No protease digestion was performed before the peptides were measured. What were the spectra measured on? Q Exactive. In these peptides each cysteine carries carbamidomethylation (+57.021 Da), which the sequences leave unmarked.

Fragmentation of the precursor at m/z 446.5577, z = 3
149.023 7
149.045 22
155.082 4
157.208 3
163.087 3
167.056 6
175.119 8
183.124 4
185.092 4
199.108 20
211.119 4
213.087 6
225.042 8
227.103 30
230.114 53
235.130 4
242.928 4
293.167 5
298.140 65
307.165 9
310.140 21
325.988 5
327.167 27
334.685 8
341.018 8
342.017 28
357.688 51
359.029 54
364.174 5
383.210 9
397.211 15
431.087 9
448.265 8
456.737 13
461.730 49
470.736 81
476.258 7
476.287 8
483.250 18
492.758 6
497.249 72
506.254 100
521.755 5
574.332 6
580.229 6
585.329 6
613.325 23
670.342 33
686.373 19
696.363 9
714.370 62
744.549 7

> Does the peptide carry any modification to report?
Modifications to report: none.

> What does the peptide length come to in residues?
A total of 12 residues.

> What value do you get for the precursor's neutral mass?
With 1.00728 as the proton mass, (m/z − 1.00728) × 3 = 1336.651 Da.

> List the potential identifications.
RATFHTPEAPPN
Confidence in the match: 99%

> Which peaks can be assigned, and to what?
230.11 (y2+), 327.17 (y3+), 476.26 (b4+), 613.33 (b5+), 307.17 (b5++), 714.37 (b6+), 357.69 (b6++), 470.74 (b8++), 506.25 (b9++), 213.09 (y2-NH3+), 310.14 (y3-NH3+), 211.12 (b2-NH3+), 696.36 (b6-H2O+), 397.21 (b7-H2O++), 461.73 (b8-H2O++), 497.25 (b9-H2O++), 448.27 (a4+), 585.33 (a5+), 686.37 (a6+), 199.11 (int. TP), 227.10 (int. PE), 298.14 (int. PEA)

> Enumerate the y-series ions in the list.
y2 and y3.

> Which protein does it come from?
G-protein-signaling modulator 3 (Gpsm3, Q3U1Z5, Mus musculus), residues 80 to 91 (not unique: other genes encoding it, 1).